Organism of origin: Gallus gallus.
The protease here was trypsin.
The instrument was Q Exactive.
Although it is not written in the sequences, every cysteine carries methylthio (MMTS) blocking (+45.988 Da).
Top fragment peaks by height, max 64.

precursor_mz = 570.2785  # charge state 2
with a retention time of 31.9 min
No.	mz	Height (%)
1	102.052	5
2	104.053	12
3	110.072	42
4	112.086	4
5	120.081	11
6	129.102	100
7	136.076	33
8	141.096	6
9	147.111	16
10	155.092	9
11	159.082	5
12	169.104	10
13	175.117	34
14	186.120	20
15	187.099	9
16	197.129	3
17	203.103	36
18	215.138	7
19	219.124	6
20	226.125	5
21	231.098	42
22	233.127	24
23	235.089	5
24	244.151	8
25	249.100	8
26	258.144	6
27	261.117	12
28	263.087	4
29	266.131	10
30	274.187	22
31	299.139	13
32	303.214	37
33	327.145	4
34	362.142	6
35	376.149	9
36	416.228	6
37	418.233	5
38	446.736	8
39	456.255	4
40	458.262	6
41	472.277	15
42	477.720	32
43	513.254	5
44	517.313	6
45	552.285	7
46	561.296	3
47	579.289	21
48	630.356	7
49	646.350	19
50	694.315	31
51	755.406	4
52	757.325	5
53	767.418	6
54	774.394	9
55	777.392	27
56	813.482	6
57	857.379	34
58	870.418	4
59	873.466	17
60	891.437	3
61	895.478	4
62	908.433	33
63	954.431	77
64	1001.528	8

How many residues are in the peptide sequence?
10 residues in total.

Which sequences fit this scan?
GKPYDYSGPR (prob. 99%)

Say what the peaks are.
y8 (954.431), y1 (175.117), y7 (857.379), immonium Y (136.076), y8(2+) (477.720), y6 (694.315), y5 (579.289), internal PYD (376.149), y4 (416.228), immonium R-NH3 (112.086)

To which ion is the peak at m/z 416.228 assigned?
Ion: y4. m/z: 416.228. Corresponds to the last 4 residues (SGPR), charge 1+.

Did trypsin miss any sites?
The peptide contains none.